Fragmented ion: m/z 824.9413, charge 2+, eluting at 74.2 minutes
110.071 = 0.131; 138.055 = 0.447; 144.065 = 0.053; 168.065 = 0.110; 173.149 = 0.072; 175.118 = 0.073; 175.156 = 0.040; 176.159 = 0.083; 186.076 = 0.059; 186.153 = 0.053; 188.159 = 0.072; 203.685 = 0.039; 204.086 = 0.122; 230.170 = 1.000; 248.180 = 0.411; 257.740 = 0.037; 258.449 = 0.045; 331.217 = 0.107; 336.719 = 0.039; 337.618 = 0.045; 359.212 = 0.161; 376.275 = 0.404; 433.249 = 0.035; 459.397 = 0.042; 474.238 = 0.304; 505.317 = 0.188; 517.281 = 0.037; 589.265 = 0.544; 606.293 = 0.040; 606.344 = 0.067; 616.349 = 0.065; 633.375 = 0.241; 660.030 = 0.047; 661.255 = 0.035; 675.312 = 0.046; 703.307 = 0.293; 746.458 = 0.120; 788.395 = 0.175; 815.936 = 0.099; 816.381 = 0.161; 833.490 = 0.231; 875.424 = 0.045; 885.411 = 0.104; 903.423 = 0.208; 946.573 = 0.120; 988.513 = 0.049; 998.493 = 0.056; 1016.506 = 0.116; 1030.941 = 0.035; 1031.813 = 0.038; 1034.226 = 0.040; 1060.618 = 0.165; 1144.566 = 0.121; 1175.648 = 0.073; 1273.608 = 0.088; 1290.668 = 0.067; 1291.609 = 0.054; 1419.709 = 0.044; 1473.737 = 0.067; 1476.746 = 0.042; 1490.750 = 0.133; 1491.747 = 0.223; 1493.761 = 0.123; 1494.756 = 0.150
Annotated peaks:
mz,ion
376.275,y1 +K[TMT6plex]
505.317,y2 +E
633.375,y3 +Q
746.458,y4 +L
833.490,y5 +S
946.573,y6 +L
1060.618,y7 +N
1175.648,y8 +N[Deamidated]
1290.668,y9 +D
359.212,b1 +[TMT6plex]-E
474.238,b2 +D
589.265,b3 +N[Deamidated]
703.307,b4 +N
903.423,b6 +LS
1016.506,b7 +L
1144.566,b8 +Q
1273.608,b9 +E
616.349,y3-NH3
885.411,b6-H2O
998.493,b7-H2O
331.217,a1
675.312,a4
875.424,a6
988.513,a7
815.936,precursor-H2O^2
230.170,cleaved tag
Candidates:
#1 [TMT6plex]-EDN[Deamidated]NLSLQEK[TMT6plex] [0.99]
Modified residues: a TMT 6/10/11-plex tag on the N-terminus, deamidation on N3 and a TMT 6/10/11-plex tag on K10
Calculated monoisotopic mass: 1647.8721 Da
Precursor error: -2.5 ppm
Share of listed intensity explained: 59%
Bonds covered: 9 of 9
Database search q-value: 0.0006
From protein: Ras GTPase-activating-like protein IQGAP1 (Iqgap1, Q9JKF1)
Species: Mus musculus

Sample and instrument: The material is from Mus musculus. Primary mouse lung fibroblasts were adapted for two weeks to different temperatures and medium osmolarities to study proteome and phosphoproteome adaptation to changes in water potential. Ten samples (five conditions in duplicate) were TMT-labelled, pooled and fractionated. Sample conditions: material: primary lung fibroblasts; tmt channels: control, hypoosmotic, hyperosmotic, low temperature, high temperature (duplicates) mixed in one run. The protein sample was treated with trypsin for digestion. MS instrument: Q Exactive | fragmentation: HCD.